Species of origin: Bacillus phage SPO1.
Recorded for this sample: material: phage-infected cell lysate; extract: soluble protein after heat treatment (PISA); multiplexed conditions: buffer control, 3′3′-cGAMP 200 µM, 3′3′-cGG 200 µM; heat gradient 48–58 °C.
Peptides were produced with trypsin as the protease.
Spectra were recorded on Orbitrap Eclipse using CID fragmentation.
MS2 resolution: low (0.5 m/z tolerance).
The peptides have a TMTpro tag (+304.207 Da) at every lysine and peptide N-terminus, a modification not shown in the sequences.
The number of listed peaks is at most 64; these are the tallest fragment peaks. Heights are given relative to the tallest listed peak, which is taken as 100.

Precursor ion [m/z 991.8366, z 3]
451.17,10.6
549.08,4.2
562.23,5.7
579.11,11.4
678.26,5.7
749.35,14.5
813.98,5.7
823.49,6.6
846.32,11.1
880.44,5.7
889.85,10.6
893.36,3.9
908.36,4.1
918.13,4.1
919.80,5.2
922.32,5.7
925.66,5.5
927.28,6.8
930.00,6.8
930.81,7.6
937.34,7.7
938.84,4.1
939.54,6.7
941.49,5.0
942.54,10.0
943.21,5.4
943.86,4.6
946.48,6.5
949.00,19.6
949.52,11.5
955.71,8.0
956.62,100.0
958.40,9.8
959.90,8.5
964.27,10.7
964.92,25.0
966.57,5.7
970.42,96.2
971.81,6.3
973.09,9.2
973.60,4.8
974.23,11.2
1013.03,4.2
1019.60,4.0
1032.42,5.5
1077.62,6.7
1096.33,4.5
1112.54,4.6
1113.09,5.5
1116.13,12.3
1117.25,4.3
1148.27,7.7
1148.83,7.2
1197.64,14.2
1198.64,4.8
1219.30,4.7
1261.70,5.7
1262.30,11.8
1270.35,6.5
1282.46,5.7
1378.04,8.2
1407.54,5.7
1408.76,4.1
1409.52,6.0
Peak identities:
y1 451.17
b2 549.08
y2-NH3 562.23
y2 579.11
y3 678.26
y4 749.35
b11++ 846.32
b12++ 889.85
b5 937.34
b13++ 939.54
y6 949.52
b14++ 1013.03
b16++ 1113.09
b19++ 1262.30
Best candidate: EDIFQQM(ox)DHNLSVM(ox)EAAVQK
Certainty: firm, 99%
Monoisotopic mass: 2972.4869 Da | Residues whose order the peaks leave open: E1-D2, I3-Q5, Q6-L11, E15-A16